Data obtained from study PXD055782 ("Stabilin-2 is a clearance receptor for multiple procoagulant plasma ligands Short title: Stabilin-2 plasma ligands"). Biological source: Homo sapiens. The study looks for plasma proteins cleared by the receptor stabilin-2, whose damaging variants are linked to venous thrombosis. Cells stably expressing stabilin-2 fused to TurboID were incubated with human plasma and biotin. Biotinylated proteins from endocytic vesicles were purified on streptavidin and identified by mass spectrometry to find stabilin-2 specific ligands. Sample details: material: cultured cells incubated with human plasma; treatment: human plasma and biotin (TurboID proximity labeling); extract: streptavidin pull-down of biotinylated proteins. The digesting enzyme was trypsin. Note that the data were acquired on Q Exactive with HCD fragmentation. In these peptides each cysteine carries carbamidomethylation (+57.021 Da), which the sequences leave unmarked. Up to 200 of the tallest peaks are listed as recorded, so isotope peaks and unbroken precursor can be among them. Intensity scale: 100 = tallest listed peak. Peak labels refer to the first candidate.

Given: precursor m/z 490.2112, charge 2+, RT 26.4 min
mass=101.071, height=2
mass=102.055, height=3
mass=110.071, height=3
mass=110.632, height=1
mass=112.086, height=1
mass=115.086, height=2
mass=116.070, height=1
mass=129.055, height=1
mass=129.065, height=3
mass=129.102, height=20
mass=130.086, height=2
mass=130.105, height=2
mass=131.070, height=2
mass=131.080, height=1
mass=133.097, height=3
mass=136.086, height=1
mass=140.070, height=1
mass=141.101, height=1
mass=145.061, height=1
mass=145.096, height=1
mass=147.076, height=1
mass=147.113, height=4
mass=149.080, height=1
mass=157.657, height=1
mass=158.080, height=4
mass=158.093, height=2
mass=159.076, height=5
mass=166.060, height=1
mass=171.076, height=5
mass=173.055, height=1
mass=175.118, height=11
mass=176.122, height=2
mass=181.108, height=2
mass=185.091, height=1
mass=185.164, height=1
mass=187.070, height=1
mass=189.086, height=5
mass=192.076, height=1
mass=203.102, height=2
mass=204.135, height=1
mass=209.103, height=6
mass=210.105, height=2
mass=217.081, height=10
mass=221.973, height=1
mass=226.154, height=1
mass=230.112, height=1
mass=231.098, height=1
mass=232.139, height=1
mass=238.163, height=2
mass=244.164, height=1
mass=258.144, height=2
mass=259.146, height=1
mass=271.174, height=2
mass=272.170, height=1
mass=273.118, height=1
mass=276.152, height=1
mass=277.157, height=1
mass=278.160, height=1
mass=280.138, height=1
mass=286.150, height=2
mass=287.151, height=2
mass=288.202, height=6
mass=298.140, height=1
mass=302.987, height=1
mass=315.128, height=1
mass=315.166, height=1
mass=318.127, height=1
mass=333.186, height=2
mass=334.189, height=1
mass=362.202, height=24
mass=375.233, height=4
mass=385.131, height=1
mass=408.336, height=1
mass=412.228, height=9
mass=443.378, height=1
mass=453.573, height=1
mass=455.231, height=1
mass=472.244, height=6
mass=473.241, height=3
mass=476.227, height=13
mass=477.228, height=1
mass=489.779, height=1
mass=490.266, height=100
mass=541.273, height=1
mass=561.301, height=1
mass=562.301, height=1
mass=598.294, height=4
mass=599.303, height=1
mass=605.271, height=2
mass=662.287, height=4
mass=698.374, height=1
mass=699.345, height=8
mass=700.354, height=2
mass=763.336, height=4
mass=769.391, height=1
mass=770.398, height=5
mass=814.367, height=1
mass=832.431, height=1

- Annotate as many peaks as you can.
  175.118 (y1 +R), 232.139 (y2 +G), 476.227 (y4 +PM[+15.9949]), 605.271 (y5 +E), 662.287 (y6 +G), 763.336 (y7 +T), 217.081 (b2 +TD), 318.127 (b3 +T), 158.093 (y1-NH3), 412.228 (y4-CH4SO), 541.273 (y5-CH4SO), 598.294 (y6-CH4SO), 814.367 (y8-CH4SO), 189.086 (a2), 102.055 (immonium E), 112.086 (immonium R-NH3), 176.122 (y1 M+1), 477.228 (y4 M+1), 599.303 (y6-CH4SO M+1)

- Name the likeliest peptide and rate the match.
  1. TDTGEPM[+15.9949]GR [99%]

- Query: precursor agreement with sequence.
  The deviation from the calculated m/z of 490.2111 is +0.2 ppm.

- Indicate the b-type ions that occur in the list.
  b2 and b3.

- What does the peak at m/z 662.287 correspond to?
  m/z 662.287 is identified as y6, representing the last 6 residues (GEPMGR), charge 1+.

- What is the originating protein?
  Heat shock protein HSP 90-alpha (HSP90AA1, P07900), residues 174 to 182.